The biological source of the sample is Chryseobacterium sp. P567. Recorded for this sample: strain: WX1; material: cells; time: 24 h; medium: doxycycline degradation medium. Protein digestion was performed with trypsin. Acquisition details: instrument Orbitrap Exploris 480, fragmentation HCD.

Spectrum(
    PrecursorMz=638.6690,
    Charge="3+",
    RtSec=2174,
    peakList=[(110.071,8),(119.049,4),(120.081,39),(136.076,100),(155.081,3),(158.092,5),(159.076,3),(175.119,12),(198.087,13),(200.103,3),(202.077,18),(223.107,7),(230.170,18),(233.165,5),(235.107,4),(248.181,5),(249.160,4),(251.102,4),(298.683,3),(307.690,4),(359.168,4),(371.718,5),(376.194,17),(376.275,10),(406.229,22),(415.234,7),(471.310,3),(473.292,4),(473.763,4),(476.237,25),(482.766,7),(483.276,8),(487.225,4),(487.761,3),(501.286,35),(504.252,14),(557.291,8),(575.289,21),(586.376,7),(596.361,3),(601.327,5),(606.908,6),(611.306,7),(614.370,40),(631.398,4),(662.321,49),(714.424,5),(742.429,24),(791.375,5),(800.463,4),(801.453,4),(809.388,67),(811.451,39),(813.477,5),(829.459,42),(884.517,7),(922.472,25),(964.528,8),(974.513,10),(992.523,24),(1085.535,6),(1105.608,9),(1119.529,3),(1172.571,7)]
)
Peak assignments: 120.081 is F immonium, 136.076 is Y immonium, 158.092 is y1-NH3, 159.076 is SA internal, 175.119 is y1, 200.103 is AQ internal, 223.107 is SY-CO internal, 230.170 is whole tag, 235.107 is FS internal, 251.102 is SY internal, 359.168 is y4-NH3, 376.194 is y4, 473.292 is a3, 483.276 is b3-H2O, 487.225 is y5-NH3, 501.286 is b3, 504.252 is y5, 575.289 is y6, 586.376 is a4, 596.361 is b4-H2O, 614.370 is b4, 662.321 is y7, 742.429 is b5, 791.375 is y8-H2O, 809.388 is y8, 811.451 is b6-H2O, 829.459 is b6, 922.472 is y9, 964.528 is a7, 974.513 is b7-H2O, 992.523 is b7, 1085.535 is y10, 1105.608 is b8, 1172.571 is y11
ID: (+229.16)-PSSIQSYLFSAQGGSR
Chance of being right: 0.99
PTMs: a TMT 6/10/11-plex tag on the N-terminus | Precursor mass error: +0.3 ppm | Cleavages seen: 11 of 15 | Neutral mass: 1912.985 Da